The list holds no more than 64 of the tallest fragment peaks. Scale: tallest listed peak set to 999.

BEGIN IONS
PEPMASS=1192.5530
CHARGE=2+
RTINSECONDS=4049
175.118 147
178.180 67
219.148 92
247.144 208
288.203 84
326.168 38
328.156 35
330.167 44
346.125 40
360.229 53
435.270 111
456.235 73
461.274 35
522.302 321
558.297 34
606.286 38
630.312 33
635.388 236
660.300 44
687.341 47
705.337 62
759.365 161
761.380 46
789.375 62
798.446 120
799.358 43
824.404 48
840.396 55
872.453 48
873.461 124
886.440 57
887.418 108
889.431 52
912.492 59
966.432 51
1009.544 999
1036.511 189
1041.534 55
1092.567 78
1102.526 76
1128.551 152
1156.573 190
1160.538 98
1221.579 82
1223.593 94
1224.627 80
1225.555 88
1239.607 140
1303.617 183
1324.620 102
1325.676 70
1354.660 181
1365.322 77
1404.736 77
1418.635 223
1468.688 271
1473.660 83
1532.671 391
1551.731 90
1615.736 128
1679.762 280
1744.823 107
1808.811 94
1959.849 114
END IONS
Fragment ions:
y8: 1009.544
y12: 1532.671
y4: 522.302
y13: 1679.762
y12-CH4SO: 1468.688
y5: 635.388
y11: 1418.635
b2: 247.144
y9: 1156.573
y10: 1303.617
y1: 175.118
y6: 798.446
y3: 435.270
y14: 1808.811
a2: 219.148
y2: 288.203
b6: 705.337
y7: 912.492
b3: 360.229
b6-H2O: 687.341
internal ITD: 330.167
internal TDE: 346.125
b4: 461.274
b5-H2O: 558.297
Peptide call: VFITDEFNDM(+15.99)M(+15.99)PNYLSFIR
Chance of being right: 0.99
Not ruled out: none close
Mods: oxidation on M10 and oxidation on M11
Cleavages seen: 17 of 18
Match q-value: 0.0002
Source protein: Heat shock protein 83 (Gp93, Q9VAY2)
Protein's organism: Drosophila melanogaster
Neutral mass: 2383.091 Da
Stretches of unproven order: V1-F2

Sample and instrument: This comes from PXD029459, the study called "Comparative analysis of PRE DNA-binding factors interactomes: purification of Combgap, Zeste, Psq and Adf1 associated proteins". The sample derives from Drosophila melanogaster. Sample conditions: strain: S2 cells; material: nuclear extract; extract: immunoprecipitation eluate. Digestion enzyme: trypsin. Recorded on Orbitrap Fusion Lumos.